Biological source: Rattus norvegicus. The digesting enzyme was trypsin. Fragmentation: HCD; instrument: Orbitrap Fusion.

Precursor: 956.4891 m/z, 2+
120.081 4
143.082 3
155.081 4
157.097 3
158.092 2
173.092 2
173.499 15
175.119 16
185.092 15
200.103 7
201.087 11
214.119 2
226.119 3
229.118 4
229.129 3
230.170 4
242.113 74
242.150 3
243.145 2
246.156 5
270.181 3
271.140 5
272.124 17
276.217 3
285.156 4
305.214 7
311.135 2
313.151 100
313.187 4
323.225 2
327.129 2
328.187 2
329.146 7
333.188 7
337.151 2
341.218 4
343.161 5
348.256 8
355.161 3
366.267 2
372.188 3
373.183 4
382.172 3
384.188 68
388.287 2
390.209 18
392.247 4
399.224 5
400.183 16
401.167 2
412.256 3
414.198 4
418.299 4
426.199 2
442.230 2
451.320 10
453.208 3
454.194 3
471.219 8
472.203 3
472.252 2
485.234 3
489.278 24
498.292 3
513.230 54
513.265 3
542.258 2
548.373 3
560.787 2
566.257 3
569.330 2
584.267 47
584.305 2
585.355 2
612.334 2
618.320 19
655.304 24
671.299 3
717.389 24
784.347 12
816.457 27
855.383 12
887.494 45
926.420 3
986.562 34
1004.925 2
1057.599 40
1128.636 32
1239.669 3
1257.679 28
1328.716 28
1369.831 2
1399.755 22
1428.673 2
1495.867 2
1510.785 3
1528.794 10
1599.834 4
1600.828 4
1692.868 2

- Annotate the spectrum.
  175.119	y1+ +R
246.156	y2+ +A
333.188	y3+ +S
390.209	y4+ +G
489.278	y5+ +V
618.320	y6+ +E
717.389	y7+ +V
816.457	y8+ +V
887.494	y9+ +A
986.562	y10+ +V
1057.599	y11+ +A
1128.636	y12+ +A
1257.679	y13+ +E
1328.716	y14+ +A
1399.755	y15+ +A
1528.794	y16+ +E
1599.834	y17+ +A
185.092	b2+ +[Acetyl]-AA
242.113	b3+ +G
313.151	b4+ +A
384.188	b5+ +A
513.230	b6+ +E
584.267	b7+ +A
655.304	b8+ +A
784.347	b9+ +E
855.383	b10+ +A
926.420	b11+ +A
158.092	y1-NH3+
229.129	y2-NH3+
373.183	y4-NH3+
472.252	y5-NH3+
1239.669	y13-H2O+
1510.785	y16-H2O+
566.257	b7-H2O+
157.097	a2+
214.119	a3+
285.156	a4+
485.234	a6+
143.082	int(AA)
173.092	int(AE-CO)
200.103	int(AGA)
201.087	int(AE)
229.118	int(VE)
242.150	int(AAV)
270.181	int(VAV)
271.140	int(AGAA)
272.124	int(AAE)
313.187	int(AAVA)
328.187	int(VVE)
329.146	int(GAAE)
341.218	int(AVAV)
343.161	int(AAEA)
399.224	int(AVVE)
401.167	int(EAAE)
1600.828	y17+ M+1

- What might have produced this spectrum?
  [Acetyl]-AAGAAEAAEAAVAVVEVGSAR - 99%

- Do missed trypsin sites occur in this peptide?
  Zero.

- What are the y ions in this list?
  y1, y2, y3, y4, y5, y6, y7, y8, y9, y10, y11, y12, y13, y14, y15, y16 and y17.

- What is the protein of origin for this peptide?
  Glutaredoxin-3 (Glrx3, Q9JLZ1), residues 2 to 22.